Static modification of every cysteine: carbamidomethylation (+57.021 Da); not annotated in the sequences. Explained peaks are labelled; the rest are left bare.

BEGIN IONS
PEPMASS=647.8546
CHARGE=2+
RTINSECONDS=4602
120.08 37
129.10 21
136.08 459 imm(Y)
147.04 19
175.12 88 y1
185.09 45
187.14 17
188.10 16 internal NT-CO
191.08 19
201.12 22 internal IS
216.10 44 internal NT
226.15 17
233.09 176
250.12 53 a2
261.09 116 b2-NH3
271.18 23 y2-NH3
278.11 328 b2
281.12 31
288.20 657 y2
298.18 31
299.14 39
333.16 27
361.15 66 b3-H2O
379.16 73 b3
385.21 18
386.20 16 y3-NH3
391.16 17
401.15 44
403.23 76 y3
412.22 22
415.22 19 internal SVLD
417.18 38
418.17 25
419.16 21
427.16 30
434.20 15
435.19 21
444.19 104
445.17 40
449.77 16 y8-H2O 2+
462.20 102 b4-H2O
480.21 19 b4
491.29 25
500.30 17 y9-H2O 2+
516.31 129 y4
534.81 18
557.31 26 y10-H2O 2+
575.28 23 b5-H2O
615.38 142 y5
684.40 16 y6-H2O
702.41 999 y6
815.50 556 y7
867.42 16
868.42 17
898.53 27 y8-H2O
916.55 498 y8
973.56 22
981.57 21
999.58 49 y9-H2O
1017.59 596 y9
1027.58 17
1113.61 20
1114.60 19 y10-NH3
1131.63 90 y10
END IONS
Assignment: YNTTISVLDLR (0.99)
Mods: none; Error: +1.4 ppm; Cleavages seen: 10 of 10; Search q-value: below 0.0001; Precursor neutral mass: 1293.695 Da; Stretches of unproven order: none

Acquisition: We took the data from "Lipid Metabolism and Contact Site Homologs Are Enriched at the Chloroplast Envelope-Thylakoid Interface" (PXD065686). Sample species: Lathyrus oleraceus. Sample details: material: chloroplast membrane fraction; extract: sucrose gradient membrane fraction, in-gel tryptic digest. The digestion used trypsin. The instrument was Orbitrap Eclipse.